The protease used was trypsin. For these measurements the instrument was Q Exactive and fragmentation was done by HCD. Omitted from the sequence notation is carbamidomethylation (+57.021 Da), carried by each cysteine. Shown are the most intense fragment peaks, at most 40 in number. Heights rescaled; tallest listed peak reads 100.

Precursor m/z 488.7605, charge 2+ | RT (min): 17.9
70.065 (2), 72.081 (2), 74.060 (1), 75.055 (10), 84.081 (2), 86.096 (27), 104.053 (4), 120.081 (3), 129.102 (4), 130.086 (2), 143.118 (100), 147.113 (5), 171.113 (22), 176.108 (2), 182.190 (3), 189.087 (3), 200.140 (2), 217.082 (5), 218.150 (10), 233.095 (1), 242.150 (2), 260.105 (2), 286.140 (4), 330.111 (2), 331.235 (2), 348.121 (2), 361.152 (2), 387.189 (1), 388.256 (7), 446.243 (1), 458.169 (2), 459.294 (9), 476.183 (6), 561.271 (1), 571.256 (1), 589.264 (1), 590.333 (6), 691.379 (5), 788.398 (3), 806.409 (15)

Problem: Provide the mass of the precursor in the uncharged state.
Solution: That works out to 975.506 Da: (m/z − 1.00728) × 2.

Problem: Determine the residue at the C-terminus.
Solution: It is lysine (K).

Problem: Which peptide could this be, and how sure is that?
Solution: GIDTMAGIAK, 0.99

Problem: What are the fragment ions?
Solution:
immonium T	74.060
immonium K-NH3	84.081
immonium L/I	86.096
immonium M	104.053
y1-H2O	129.102
y1-NH3	130.086
a2	143.118
y1	147.113
b2	171.113
internal DT-CO	189.087
y2-H2O	200.140
internal DT	217.082
y2	218.150
internal TM	233.095
internal AGI	242.150
internal MAG	260.105
b3	286.140
internal DTM-H2O	330.111
y3	331.235
internal DTM	348.121
internal TMAG	361.152
b4	387.189
y4	388.256
y5	459.294
a6	561.271
b6-H2O	571.256
b6	589.264
y6	590.333
y7	691.379
y8-H2O	788.398
y8	806.409

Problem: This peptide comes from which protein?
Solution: LysM domain-containing GPI-anchored protein 3 (LYM3, Q6NPN4, Arabidopsis thaliana), residues 179 to 188; the same sequence is also encoded elsewhere (other genes: 2).

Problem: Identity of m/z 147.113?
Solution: m/z 147.113 is identified as y1, representing the last residue (K), charge 1+.